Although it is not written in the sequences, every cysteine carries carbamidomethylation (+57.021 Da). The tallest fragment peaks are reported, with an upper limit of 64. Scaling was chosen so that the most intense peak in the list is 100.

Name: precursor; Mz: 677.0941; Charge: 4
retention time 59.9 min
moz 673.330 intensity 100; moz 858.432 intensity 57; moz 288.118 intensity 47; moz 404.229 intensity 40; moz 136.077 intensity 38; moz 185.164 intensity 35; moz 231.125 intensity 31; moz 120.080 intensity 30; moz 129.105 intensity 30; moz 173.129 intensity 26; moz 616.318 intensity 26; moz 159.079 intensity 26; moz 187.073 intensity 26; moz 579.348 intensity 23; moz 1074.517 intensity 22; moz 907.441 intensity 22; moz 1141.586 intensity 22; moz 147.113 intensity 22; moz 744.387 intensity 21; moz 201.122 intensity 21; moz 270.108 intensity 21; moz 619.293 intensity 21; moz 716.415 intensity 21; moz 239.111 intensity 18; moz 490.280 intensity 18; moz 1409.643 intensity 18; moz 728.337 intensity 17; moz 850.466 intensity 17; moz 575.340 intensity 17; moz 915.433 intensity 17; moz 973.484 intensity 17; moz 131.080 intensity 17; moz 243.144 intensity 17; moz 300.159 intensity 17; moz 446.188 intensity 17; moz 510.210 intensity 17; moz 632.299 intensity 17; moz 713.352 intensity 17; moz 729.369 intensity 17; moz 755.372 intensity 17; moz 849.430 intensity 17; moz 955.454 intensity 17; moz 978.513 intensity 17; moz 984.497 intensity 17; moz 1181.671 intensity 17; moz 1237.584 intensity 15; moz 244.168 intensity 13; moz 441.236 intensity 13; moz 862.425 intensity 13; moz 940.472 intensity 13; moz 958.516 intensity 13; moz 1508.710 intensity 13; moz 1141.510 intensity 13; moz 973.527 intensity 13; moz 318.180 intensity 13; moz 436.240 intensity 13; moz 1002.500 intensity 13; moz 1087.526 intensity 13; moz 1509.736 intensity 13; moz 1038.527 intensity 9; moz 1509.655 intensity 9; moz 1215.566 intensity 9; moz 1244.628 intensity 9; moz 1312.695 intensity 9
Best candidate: TGEVAFIKHTIVGDYTDGKGPDWAK, probability 0.99
PTMs: none
Mass error: -0.9 ppm
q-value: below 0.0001
Observed mass: 2704.347 Da
Order not shown by the fragments: T1-G2, V4-I11, G13-D14, G18-K19, P21-D22
Peaks accounted for:
120.080,imm F
131.080,a2
136.077,imm Y
147.113,y1
159.079,b2
187.073,GE internal
201.122,y2-NH3
239.111,HT internal
243.144,GKG internal
270.108,b3-H2O
288.118,b3
318.180,VAF internal
404.229,y3
616.318,y5
619.293,y11^2
673.330,y6
858.432,y8
955.454,y9-H2O
973.484,y9
1074.517,y10
1237.584,y11
1244.628,b23^2
1409.643,y13
1508.710,y14

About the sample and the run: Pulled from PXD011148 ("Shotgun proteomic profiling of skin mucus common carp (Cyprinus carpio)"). organism=Cyprinus carpio. The enzyme used for digestion was trypsin. Data were collected on TripleTOF 5600.